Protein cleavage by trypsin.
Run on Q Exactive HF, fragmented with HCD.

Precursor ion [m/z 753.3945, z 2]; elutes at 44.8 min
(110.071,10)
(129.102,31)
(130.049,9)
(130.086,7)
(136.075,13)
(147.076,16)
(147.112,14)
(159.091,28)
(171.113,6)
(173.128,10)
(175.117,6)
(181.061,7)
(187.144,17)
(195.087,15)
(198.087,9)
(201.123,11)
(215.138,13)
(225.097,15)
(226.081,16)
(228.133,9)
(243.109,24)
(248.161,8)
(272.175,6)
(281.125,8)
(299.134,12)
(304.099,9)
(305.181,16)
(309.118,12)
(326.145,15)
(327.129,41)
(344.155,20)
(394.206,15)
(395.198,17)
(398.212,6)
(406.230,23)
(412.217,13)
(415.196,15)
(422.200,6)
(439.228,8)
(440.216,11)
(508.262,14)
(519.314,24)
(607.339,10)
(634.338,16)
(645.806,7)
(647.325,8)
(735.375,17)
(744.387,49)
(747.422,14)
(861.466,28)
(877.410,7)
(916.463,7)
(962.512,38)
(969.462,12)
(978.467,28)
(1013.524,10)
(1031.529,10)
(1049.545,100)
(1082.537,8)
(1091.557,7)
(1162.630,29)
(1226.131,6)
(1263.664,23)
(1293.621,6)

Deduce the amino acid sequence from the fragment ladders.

Precursor record: m/z 753.3945 | charge 2+ | neutral mass 1504.774 Da.

The y series goes from the C-terminus, and its starting value is water plus a proton (19.018):
y1 147.112: +128.094 = K
y2 248.161: +101.049 = T
y3 305.181: +57.020 = G
y4 406.230: +101.049 = T
y5 519.314: +113.084 = L/I
y6 634.338: +115.024 = D
y7 747.422: +113.084 = L/I
y8 861.466: +114.044 = N
y9 962.512: +101.046 = T
y10 1049.545: +87.033 = S
y11 1162.630: +113.085 = L/I
y12 1263.664: +101.034 = T
Interval from the last y ion to the full peptide (MH+): 242.12 = tentatively E + L/I, or N + Q, order unknown

b series (read from the N-terminus; start 1.007, a proton):
b2 243.109: +242.102 = tentatively N + Q, order unknown
b3 344.155: +101.046 = T

These singly charged ions give only part of the sequence: [242.102]TLSTNLDLTGTK. L stands for leucine or isoleucine, which have the same mass.

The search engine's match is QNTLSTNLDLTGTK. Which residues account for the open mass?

QN accounts for the 242.102 gap (calc. 242.102).
Total: 1504.773 Da calculated, 1504.774 Da from the precursor.

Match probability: 0.99
Assignments: 129.102 [y1-H2O] | 130.086 [y1-NH3] | 147.112 [y1] | 173.128 [internal LS-CO] | 187.144 [internal TL-CO] | 201.123 [internal LS] | 215.138 [internal TL] | 225.097 [b2-H2O] | 226.081 [b2-NH3] | 228.133 [internal NL] | 243.109 [b2] | 248.161 [y2] | 305.181 [y3] | 326.145 [b3-H2O] | 327.129 [b3-NH3] | 344.155 [b3] | 406.230 [y4] | 439.228 [b4-H2O] | 440.216 [b4-NH3] | 519.314 [y5] | 634.338 [y6] | 744.387 [p-H2O 2+] | 747.422 [y7] | 861.466 [y8] | 962.512 [y9] | 969.462 [b9-H2O] | 1031.529 [y10-H2O] | 1049.545 [y10] | 1082.537 [b10-H2O] | 1162.630 [y11] | 1263.664 [y12]